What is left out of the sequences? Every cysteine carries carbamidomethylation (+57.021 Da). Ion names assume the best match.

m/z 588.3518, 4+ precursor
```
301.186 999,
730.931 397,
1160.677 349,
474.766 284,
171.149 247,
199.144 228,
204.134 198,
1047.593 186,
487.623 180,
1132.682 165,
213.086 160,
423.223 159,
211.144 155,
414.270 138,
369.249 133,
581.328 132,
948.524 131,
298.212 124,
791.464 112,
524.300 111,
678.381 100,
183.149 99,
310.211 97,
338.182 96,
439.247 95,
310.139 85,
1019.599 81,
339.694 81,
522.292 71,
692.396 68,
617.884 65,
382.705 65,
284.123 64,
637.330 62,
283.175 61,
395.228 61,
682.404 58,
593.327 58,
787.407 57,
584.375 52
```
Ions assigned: y3 at 301.186; y14^2 at 730.931; a2 at 171.149; b2 at 199.144; y2 at 204.134; y14^3 at 487.623; int PD at 213.086; int PDPL at 423.223; int PL at 211.144; y4 at 414.270; b4 at 369.249; b6 at 581.328; b3 at 298.212; b8 at 791.464; b7 at 678.381; int PL-CO at 183.149; int PLV at 310.211; int PDP at 310.139; int PDPLV at 522.292; y12^2 at 617.884; int APD at 284.123; y3-H2O at 283.175; y13^2 at 682.404; int PLVPEG at 593.327; y6 at 584.375
Match: VVVAPDPLVPEGRPNLLAVLPGK [near certain, 99%]
Modifications: none; Precursor mass error: -0.1 ppm; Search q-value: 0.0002; From protein: Succinyl-diaminopimelate desuccinylase (COPRO5265_0246, B5Y767); Species: Coprothermobacter proteolyticus

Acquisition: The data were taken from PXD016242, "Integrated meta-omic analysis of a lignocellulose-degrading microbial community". Experimental condition: organism: SEM1b microbial consortium (Ruminiclostridium thermocellum, Coprothermobacter proteolyticus, Methanothermobacter thermautotrophicus and others); material: cells from culture; medium: spruce cellulose medium; time: 18 h. The protein sample was treated with trypsin for digestion. Data were collected with HCD fragmentation on Q Exactive.